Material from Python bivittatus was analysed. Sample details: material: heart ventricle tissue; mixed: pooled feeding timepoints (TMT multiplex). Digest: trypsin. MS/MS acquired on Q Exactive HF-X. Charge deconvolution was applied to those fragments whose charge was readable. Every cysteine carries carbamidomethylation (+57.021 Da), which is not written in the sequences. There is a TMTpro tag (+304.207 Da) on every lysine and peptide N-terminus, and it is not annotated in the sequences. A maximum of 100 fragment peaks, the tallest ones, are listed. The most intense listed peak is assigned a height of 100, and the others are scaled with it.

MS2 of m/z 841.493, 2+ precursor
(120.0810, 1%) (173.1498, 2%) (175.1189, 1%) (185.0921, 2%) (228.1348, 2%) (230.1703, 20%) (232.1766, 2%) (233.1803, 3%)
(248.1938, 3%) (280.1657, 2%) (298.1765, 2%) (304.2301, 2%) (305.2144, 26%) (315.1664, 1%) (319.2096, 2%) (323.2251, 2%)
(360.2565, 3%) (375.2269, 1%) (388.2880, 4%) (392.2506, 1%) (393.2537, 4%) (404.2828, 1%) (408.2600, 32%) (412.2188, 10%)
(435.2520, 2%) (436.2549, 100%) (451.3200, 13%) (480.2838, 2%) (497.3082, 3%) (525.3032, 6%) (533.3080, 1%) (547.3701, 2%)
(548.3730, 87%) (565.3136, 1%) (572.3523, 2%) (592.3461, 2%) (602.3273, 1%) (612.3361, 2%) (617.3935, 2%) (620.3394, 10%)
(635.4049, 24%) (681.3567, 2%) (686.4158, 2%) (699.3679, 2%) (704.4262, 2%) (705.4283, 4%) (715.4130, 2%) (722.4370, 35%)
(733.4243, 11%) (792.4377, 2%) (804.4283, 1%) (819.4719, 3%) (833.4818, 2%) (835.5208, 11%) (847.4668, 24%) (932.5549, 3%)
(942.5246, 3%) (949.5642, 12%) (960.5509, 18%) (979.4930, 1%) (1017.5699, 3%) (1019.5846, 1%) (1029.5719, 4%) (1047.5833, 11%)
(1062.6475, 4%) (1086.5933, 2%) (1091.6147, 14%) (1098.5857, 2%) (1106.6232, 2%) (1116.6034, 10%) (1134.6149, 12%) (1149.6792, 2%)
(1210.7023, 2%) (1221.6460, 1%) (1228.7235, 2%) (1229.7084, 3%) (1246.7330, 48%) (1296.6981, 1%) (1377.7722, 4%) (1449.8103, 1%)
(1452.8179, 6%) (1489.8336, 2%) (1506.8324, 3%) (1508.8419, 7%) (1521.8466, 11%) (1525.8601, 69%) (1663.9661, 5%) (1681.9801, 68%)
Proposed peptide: MPSLNISSPK
How sure: 0.99
Alternative assignments: none
Modified residues: only the fixed ones | Explained intensity: 75% | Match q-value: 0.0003 | Species: Python bivittatus | Observed mass: 1680.971 Da | Residues whose order the peaks leave open: none
Peak assignments: {"PS internal": 185.0921, "LN internal": 228.1348, "PSL-H2O internal": 280.1657, "PSL internal": 298.1765, "tag ion": 305.2144, "SLN internal": 315.1664, "a1+": 408.2600, "PSLN internal": 412.2188, "b1+": 436.2549, "y1+": 451.3200, "PSLNI internal": 525.3032, "b2+": 533.3080, "y2+": 548.3730, "a3+": 592.3461, "b3-H2O+": 602.3273, "PSLNIS internal": 612.3361, "y3-H2O+": 617.3935, "b3+": 620.3394, "y3+": 635.4049, "y4-H2O+": 704.4262, "a4+": 705.4283, "b4-H2O+": 715.4130, "y4+": 722.4370, "b4+": 733.4243, "a5+": 819.4719, "y5+": 835.5208, "b5+": 847.4668, "a6+": 932.5549, "y6+": 949.5642, "b6+": 960.5509, "a7+": 1019.5846, "b7-H2O+": 1029.5719, "b7+": 1047.5833, "y7+": 1062.6475, "a8+": 1106.6232, "b8-H2O+": 1116.6034, "b8+": 1134.6149, "y8+": 1149.6792, "y9-H2O+": 1228.7235, "y9-NH3+": 1229.7084, "y9+": 1246.7330, "precursor+": 1681.9801}